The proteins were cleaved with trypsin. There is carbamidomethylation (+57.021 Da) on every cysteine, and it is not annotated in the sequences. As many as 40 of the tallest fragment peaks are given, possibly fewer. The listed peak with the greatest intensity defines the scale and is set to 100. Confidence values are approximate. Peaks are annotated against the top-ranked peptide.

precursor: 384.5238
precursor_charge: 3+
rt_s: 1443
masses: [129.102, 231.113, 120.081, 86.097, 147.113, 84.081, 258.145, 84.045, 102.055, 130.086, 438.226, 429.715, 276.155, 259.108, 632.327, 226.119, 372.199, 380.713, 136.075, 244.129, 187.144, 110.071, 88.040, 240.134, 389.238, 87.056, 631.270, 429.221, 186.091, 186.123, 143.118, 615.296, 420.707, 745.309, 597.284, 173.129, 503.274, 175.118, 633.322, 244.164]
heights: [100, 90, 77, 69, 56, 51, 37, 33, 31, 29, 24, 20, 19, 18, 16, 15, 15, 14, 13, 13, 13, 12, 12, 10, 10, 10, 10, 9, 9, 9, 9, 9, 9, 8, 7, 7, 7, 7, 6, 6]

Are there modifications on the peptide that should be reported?
No, there is none to report.

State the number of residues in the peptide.
Length: 9 residues.

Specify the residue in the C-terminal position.
It is lysine (K).

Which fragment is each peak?
84.045  E-H2O immonium
84.081  K-NH3 immonium
86.097  L/I immonium
87.056  N immonium
88.040  D immonium
102.055  a_1
120.081  F immonium
129.102  y_1-H2O
130.086  y_1-NH3
147.113  y_1
244.129  int DK
258.145  y_2-H2O
259.108  b_2-H2O
276.155  y_2
372.199  y_6-NH3^2
380.713  y_6^2
389.238  y_3
429.221  y_7-H2O^2
429.715  y_7-NH3^2
438.226  y_7^2
615.296  y_5-NH3
631.270  b_5-H2O
632.327  y_5
745.309  b_6-H2O

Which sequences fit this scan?
EFDKENIEK (prob. 99%)

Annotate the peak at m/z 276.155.
At m/z 276.155 the ion is y_2, which denotes the last 2 residues (EK), charge 1+.